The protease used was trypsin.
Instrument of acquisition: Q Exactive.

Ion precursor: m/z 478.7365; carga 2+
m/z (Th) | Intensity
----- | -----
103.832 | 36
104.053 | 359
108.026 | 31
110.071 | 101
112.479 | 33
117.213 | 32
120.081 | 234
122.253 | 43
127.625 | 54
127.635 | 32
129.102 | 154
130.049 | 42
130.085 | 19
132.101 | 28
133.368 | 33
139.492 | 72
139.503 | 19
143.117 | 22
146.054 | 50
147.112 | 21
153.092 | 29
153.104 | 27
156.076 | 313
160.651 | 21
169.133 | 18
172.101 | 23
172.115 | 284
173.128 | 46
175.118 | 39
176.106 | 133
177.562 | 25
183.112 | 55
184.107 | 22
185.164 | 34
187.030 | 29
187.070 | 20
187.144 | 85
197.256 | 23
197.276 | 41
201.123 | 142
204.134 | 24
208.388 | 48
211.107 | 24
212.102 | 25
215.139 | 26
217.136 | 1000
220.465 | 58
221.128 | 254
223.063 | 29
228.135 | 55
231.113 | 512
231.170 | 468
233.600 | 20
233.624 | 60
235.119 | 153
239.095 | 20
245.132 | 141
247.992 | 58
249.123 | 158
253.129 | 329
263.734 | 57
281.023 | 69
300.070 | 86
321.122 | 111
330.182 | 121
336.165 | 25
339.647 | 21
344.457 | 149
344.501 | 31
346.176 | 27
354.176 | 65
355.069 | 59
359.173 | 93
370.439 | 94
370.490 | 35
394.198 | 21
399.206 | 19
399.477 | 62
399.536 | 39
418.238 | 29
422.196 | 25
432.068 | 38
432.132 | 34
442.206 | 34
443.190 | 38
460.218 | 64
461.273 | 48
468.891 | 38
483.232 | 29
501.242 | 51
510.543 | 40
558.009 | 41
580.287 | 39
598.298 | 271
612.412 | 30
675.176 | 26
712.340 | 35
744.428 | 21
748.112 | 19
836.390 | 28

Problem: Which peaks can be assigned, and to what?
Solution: 104.05 M immonium, 110.07 H immonium, 120.08 F immonium, 156.08 y1, 217.14 a2, 235.12 y2-H2O, 245.13 b2, 253.13 y2, 336.17 y3-H2O, 346.18 PFT internal, 354.18 y3, 359.17 b3, 460.22 NPFT internal, 483.23 y4-H2O, 501.24 y4, 580.29 y5-H2O, 598.30 y5, 712.34 y6

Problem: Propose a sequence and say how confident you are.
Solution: MLNPFTPH
Posterior probability: 0.99
Lower-ranked matches: n/a